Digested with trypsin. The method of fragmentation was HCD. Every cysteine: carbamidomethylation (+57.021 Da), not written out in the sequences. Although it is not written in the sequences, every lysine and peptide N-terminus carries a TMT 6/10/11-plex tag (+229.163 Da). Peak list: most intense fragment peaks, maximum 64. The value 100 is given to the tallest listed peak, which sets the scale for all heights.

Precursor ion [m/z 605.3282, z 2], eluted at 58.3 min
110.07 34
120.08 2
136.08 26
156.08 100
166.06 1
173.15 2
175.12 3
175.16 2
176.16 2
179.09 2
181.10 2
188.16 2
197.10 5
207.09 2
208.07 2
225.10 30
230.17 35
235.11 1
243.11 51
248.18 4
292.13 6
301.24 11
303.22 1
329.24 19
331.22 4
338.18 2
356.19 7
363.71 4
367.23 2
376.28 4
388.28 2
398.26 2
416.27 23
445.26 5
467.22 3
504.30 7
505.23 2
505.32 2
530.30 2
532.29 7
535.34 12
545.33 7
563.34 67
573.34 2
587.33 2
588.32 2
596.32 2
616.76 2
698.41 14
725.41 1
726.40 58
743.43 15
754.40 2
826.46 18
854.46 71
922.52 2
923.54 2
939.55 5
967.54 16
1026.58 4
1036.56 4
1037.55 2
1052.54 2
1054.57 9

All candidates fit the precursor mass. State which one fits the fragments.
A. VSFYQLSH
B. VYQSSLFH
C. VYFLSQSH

A: VSFYQLSH. Matched b and y fragment ions: 10 for A, 3 for B and 5 for C.

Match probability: 0.99
What each peak is:
- immonium H, 110.07
- immonium F, 120.08
- immonium Y, 136.08
- y1, 156.08
- y2-H2O, 225.10
- cleaved tag, 230.17
- internal SF, 235.11
- y2, 243.11
- internal YQ, 292.13
- a1, 301.24
- b1, 329.24
- y3-H2O, 338.18
- y3, 356.19
- a2, 388.28
- b2-H2O, 398.26
- b2, 416.27
- y4-NH3, 467.22
- a3, 535.34
- b3-H2O, 545.33
- b3, 563.34
- precursor-H2O²⁺, 596.32
- a4, 698.41
- b4, 726.40
- a5, 826.46
- b5, 854.46
- a6, 939.55
- b6, 967.54
- a7, 1026.58
- b7-H2O, 1036.56
- b7-NH3, 1037.55
- b7, 1054.57